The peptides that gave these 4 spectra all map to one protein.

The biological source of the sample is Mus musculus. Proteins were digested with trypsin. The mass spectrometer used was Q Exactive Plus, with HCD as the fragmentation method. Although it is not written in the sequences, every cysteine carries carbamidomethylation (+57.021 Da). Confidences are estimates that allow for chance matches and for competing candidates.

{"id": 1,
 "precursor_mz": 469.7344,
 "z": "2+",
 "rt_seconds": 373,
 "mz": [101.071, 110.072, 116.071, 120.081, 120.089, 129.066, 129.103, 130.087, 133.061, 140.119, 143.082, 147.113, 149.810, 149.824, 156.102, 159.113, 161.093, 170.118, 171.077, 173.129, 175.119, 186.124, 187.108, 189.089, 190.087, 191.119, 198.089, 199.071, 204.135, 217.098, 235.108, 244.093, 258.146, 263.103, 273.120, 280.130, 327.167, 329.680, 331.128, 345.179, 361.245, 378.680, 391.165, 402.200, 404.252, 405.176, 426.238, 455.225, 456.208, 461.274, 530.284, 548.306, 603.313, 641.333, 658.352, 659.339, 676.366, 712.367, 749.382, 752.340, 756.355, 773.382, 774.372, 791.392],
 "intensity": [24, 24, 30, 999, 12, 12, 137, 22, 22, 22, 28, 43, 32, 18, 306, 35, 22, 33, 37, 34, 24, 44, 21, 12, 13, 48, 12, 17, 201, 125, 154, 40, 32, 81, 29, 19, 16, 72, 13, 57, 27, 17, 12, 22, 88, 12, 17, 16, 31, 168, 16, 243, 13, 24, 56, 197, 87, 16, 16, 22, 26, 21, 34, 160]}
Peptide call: FDQSGK(lac)GK
Est. probability: 0.90
Peaks accounted for:
* 101.071 = immonium Q
* 120.081 = immonium F
* 129.103 = y1-H2O
* 130.087 = y1-NH3
* 147.113 = y1
* 186.124 = y2-H2O
* 187.108 = y2-NH3
* 204.135 = y2
* 235.108 = a2
* 244.093 = internal DQ
* 258.146 = internal GK(lac)
* 263.103 = b2
* 273.120 = internal QSG
* 327.167 = internal SGK(lac)-H2O
* 329.680 = y6-H2O++
* 331.128 = internal DQS
* 345.179 = internal SGK(lac)
* 391.165 = b3
* 402.200 = internal SGK(lac)G
* 404.252 = y3
* 461.274 = y4
* 548.306 = y5
* 658.352 = y6-H2O
* 659.339 = y6-NH3
* 676.366 = y6
* 773.382 = y7-H2O
* 774.372 = y7-NH3
* 791.392 = y7

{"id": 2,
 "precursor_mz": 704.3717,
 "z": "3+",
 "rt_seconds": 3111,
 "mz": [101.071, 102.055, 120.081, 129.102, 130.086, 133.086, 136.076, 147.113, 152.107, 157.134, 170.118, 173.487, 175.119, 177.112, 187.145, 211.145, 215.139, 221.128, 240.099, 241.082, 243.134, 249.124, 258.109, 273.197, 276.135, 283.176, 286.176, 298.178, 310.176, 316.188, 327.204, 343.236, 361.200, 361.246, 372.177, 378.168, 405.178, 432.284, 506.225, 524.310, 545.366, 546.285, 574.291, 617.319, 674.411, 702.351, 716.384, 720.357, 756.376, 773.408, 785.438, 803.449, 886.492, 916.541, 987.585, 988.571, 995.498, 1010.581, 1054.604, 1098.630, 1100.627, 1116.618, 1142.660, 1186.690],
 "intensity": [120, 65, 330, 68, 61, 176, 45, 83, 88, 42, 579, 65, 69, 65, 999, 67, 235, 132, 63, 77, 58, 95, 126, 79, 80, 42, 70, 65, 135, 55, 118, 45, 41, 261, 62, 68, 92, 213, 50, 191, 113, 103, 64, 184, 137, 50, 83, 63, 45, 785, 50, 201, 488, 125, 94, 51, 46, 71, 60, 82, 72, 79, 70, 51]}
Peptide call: TITFEQFQEALEELAK(hib)K
Est. probability: 0.90
Peaks accounted for:
* 101.071 = immonium Q
* 102.055 = immonium E
* 120.081 = immonium F
* 129.102 = y1-H2O
* 130.086 = y1-NH3
* 147.113 = y1
* 187.145 = a2
* 215.139 = b2
* 298.178 = b3-H2O
* 316.188 = b3
* 343.236 = y2-H2O
* 361.246 = y2
* 372.177 = internal LEE
* 378.168 = internal TFE
* 405.178 = internal FEQ
* 432.284 = y3
* 506.225 = internal TFEQ
* 545.366 = y4
* 574.291 = b5-H2O
* 674.411 = y5
* 702.351 = b6-H2O
* 720.357 = b6
* 785.438 = y6-H2O
* 803.449 = y6
* 916.541 = y7
* 987.585 = y8
* 995.498 = b8
* 1116.618 = y9

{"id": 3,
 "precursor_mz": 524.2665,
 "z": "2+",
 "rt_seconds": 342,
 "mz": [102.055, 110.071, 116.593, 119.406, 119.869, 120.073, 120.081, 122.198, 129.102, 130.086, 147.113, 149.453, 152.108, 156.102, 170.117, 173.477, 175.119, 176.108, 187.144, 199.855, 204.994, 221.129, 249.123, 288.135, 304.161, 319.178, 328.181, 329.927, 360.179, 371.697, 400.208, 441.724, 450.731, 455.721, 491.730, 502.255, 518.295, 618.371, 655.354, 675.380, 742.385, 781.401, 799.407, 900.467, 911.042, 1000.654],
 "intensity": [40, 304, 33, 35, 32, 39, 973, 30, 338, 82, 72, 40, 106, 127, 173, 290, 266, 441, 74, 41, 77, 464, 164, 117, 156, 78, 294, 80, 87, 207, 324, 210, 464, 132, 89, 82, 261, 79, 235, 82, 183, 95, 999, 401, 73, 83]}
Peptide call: FTGSHK(hib)ER
Est. probability: 0.90
Peaks accounted for:
* 102.055 = immonium E
* 110.071 = immonium H
* 120.081 = immonium F
* 175.119 = y1
* 221.129 = a2
* 249.123 = b2
* 288.135 = b3-H2O
* 304.161 = y2
* 319.178 = y4-H2O++
* 328.181 = y4++
* 371.697 = y5++
* 400.208 = y6++
* 441.724 = y7-H2O++
* 450.731 = y7++
* 518.295 = y3
* 655.354 = y4
* 742.385 = y5
* 781.401 = y6-H2O
* 799.407 = y6

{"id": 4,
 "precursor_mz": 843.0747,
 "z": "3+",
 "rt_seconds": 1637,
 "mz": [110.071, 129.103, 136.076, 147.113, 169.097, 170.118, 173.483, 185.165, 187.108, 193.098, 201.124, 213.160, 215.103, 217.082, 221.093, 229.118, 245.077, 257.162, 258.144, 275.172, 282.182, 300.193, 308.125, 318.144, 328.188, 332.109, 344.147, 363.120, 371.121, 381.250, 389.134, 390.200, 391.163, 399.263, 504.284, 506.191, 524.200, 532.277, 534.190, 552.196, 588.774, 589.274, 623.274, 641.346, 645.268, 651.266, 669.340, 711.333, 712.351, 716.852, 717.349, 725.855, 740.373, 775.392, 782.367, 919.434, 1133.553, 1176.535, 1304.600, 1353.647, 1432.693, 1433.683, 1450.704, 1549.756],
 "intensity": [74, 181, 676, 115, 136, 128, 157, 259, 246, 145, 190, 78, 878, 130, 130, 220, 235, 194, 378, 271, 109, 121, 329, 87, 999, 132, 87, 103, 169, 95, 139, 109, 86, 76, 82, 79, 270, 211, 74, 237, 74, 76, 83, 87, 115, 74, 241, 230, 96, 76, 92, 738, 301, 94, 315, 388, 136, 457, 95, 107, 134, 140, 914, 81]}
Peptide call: VDLVDESGYVPGYK(hib)HAGTYDQK
Est. probability: 0.90
Peaks accounted for:
* 110.071 = immonium H
* 129.103 = y1-H2O
* 136.076 = immonium Y
* 147.113 = y1
* 185.165 = internal LV-CO
* 187.108 = a2
* 193.098 = internal GY-CO
* 201.124 = internal DL-CO
* 213.160 = internal LV
* 215.103 = b2
* 217.082 = internal ES
* 221.093 = internal GY
* 229.118 = internal DL
* 245.077 = internal DE
* 257.162 = y2-H2O
* 258.144 = y2-NH3
* 275.172 = y2
* 300.193 = a3
* 308.125 = internal SGY
* 318.144 = internal PGY
* 328.188 = b3
* 332.109 = internal DES
* 344.147 = internal VDE
* 389.134 = internal DESG
* 390.200 = y3
* 532.277 = internal PGYK(hib)
* 669.340 = internal PGYK(hib)H
* 711.333 = y6
* 716.852 = y12-H2O++
* 717.349 = y12-NH3++
* 725.855 = y12++
* 740.373 = internal PGYK(hib)HA
* 775.392 = y13++
* 782.367 = y7
* 919.434 = y8
* 1133.553 = y9
* 1353.647 = y11
* 1432.693 = y12-H2O
* 1433.683 = y12-NH3
* 1450.704 = y12
* 1549.756 = y13

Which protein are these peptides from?
Tubulin polymerization-promoting protein (Tppp, Q7TQD2).

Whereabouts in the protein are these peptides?
TITFEQFQEALEELAKK (109-125), FTGSHKER (171-178), FDQSGKGK (179-186), VDLVDESGYVPGYKHAGTYDQK (192-213).

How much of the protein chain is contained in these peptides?
A total of 55 of 218 residues (25%).